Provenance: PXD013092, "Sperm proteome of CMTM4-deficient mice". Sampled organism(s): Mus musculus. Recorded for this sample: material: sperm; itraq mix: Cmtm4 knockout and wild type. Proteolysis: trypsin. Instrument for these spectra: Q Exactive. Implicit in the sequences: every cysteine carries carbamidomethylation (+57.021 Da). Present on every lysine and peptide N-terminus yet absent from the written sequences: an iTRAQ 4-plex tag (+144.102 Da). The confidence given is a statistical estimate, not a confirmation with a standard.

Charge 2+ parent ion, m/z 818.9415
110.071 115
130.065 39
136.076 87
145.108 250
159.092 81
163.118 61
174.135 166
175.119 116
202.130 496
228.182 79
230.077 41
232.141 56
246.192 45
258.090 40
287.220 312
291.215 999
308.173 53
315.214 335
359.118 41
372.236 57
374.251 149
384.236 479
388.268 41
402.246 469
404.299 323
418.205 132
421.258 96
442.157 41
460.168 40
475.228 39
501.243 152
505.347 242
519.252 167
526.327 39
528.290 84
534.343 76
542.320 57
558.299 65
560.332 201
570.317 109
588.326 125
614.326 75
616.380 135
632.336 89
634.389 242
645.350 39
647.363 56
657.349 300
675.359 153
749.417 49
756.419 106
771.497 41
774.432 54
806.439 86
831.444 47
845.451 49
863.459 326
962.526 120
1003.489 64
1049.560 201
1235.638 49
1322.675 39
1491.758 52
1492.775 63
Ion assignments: 291.215 y1 +K, 404.299 y2 +I, 505.347 y3 +T, 634.389 y4 +E, 749.417 y5 +D, 806.439 y6 +G, 863.459 y7 +G, 962.526 y8 +V, 1049.560 y9 +S, 1235.638 y10 +W, 1322.675 y11 +S, 202.130 b1 +G, 315.214 b2 +L, 402.246 b3 +S, 588.326 b4 +W, 675.359 b5 +S, 774.432 b6 +V, 831.444 b7 +G, 1003.489 b9 +GD, 616.380 y4-18, 845.451 y7-18, 384.236 b3-18, 570.317 b4-18, 657.349 b5-18, 756.419 b6-18, 174.135 a1, 287.220 a2, 374.251 a3, 560.332 a4, 647.363 a5, 230.077 GGD internal, 359.118 GGDE internal, 159.092 imm(W), 145.108 cleaved tag
Candidates, best first:
- GLSWSVGGDETIK (99%)
Formula: C67[13C]6H117N17[15N]2O23
Precursor error: -1.7 ppm
Bonds covered: 12 of 12
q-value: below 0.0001
From protein: Phospholipase B1, membrane-associated (Plb1, Q3TTY0)
Position in protein: 427-439
Protein's organism: Mus musculus
Measured neutral mass: 1635.868 Da
Order not fixed by the main ion series: none